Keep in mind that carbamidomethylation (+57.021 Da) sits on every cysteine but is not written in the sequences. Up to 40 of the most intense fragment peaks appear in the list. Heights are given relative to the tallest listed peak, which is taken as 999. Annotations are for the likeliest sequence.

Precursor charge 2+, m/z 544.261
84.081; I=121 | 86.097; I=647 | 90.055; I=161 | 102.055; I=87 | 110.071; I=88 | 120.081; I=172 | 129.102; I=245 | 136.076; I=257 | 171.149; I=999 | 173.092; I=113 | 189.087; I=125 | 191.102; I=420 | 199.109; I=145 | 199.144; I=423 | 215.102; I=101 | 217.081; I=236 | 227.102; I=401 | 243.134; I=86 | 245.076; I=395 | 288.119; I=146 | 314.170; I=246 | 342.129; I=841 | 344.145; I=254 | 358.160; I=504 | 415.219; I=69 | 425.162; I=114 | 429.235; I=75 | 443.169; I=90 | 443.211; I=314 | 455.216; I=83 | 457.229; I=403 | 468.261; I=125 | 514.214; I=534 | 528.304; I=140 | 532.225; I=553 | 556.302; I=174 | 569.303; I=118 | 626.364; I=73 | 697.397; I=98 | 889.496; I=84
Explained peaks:
a2: 171.149
internal PED: 342.129
imm L/I: 86.097
y5: 532.225
y5-H2O: 514.214
internal DEL: 358.160
b2: 199.144
y2: 191.102
internal VDEL: 457.229
internal PE: 227.102
internal DE: 245.076
b4: 443.211
internal VDE: 344.145
b3: 314.170
internal DT: 217.081
b5: 556.302
y1: 90.055
y3-H2O: 288.119
internal PE-CO: 199.109
a5: 528.304
internal DT-CO: 189.087
y2-H2O: 173.092
internal VD: 215.102
imm E: 102.055
internal EL: 243.134
internal DELP: 455.216
a4: 415.219
Putative IDs: {"VVDELPEDTA": "99%"}
Calculated mass: 1086.5081 Da
Bond coverage: 6 of 9
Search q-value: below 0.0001
Protein match: non-specific serine/threonine protein kinase (SMACR_00346, A0A8S8ZB19)
Residues: 401-410
Organism: Sordaria macrospora

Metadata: Biological source: Sordaria macrospora. The sample: strain: R19027 (wild type); genotype: wild type; genome: PRJNA391581; material: mycelium; time: 7 days; medium: BMM liquid medium; method: trypsin digestion, pH 8. Proteins were cut into peptides with trypsin.